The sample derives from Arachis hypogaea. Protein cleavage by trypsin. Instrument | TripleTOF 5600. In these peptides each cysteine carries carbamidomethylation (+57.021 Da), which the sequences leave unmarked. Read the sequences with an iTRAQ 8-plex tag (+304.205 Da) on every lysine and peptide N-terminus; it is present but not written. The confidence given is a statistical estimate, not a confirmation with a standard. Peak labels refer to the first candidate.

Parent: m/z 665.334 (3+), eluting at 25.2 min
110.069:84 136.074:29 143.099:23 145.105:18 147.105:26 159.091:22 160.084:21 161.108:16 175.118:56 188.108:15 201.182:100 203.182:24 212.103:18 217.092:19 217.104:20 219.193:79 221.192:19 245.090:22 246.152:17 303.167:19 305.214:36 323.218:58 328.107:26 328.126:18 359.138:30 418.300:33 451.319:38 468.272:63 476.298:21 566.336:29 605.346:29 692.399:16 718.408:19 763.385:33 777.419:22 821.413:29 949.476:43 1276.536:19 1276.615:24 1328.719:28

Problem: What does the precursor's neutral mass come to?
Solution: 1992.980 Da, i.e. (m/z − 1.00728) × 3.

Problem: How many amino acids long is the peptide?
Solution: Its length is 13 residues.

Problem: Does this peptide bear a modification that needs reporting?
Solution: No, none.

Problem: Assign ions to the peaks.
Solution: 110.069 immonium H; 136.074 immonium Y; 159.091 immonium W; 175.118 y1; 246.152 y2; 303.167 b2^2; 468.272 b1; 605.346 b2; 718.408 b3; 763.385 y6; 1276.536 y10

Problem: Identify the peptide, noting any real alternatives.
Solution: YHIPDDWPYQEAR
Assignment confidence: 95%
Lower-ranked matches: none

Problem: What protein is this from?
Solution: Flap endonuclease 1 (DS421_19g650120, A0A6B9VA63), residues 269 to 281.

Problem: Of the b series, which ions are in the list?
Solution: b1, b2 and b3.